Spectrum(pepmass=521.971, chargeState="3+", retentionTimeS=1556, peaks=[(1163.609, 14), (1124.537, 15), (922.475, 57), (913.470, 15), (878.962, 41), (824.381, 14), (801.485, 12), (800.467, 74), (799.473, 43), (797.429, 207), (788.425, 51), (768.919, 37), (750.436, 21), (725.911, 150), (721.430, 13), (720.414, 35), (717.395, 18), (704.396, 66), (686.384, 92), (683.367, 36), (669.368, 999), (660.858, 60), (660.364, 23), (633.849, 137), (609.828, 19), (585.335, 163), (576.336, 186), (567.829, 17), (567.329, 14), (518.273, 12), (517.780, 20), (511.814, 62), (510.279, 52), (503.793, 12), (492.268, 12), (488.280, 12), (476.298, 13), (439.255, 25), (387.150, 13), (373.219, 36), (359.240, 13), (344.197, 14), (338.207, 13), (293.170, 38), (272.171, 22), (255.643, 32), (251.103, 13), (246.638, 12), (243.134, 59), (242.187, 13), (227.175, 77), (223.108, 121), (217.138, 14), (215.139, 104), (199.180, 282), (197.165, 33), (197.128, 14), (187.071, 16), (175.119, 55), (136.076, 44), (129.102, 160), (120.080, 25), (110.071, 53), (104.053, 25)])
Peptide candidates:
1) LIADEAALSVIHRR, 0.99
PTMs: none; Bonds covered: 7 of 13; Source protein: Extracellular solute-binding protein family 5 (Amuc_1853, B2UN56); Protein positions: 85-98; Taxon: Akkermansia muciniphila; Measured neutral mass: 1562.891 Da; Residues the ladder does not order: A7-R13
Identified fragments:
110.071  immonium H
175.119  y1
187.071  AD internal
199.180  a2
227.175  b2
387.150  ADEA internal
476.298  y8^2
511.814  y9^2
567.329  y10-H2O^2
567.829  y10-H2O^2 isotope
576.336  y10^2
633.849  y11^2
660.364  y12-H2O^2
660.858  y12-NH3^2
669.368  y12^2
686.384  b13-H2O^2
717.395  y13-NH3^2
725.911  y13^2
750.436  y6-NH3
Likely also present: ELITPELAR (2+), giving b2 243.134, y3 359.240, y4 488.280, y5 585.335, y7 799.473

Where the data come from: The sample was taken from Akkermansia muciniphila ATCC BAA-835. Recorded for this sample: strain: MucT (ATCC BAA-835); material: cells; medium: basal medium; treatment: vehicle control; time: 12 h. The digest was prepared with trypsin. Instrument: Orbitrap Exploris 480, HCD.